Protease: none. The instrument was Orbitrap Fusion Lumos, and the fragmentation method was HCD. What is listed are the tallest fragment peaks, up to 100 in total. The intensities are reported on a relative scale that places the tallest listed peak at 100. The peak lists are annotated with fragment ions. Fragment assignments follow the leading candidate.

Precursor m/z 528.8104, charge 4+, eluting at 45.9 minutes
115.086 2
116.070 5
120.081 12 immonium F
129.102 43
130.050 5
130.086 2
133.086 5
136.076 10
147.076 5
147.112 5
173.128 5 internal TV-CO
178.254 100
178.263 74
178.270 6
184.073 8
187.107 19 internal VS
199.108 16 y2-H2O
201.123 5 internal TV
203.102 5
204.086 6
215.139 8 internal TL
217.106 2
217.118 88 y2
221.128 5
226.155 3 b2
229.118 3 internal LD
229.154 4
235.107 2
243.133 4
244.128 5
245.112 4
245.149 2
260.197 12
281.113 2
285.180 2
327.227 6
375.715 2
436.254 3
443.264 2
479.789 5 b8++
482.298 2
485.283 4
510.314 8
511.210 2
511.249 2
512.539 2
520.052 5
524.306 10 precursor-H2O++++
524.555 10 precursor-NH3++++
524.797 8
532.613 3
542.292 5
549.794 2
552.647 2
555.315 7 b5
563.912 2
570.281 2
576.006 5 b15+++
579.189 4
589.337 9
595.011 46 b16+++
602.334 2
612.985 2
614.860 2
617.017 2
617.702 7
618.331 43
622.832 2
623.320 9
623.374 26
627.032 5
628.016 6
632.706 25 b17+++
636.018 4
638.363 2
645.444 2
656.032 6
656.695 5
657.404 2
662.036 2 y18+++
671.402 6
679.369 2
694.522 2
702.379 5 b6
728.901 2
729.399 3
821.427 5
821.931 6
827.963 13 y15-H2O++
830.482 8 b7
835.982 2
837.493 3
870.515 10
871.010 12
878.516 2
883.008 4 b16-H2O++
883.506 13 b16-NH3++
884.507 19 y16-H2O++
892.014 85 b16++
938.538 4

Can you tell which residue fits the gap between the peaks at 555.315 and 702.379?
A difference of 147.064 is observed; it matches phenylalanine (F), residue mass 147.068.

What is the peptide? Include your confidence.
KPTLDFKKTVSRPVQGIPT
Assignment confidence: almost certain, 99%

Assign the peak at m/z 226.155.
What appears at m/z 226.155 is b2, namely the first 2 residues (KP), charge 1+.

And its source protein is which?
Hemicentin-1 (HMCN1, Q96RW7), residues 326 to 344.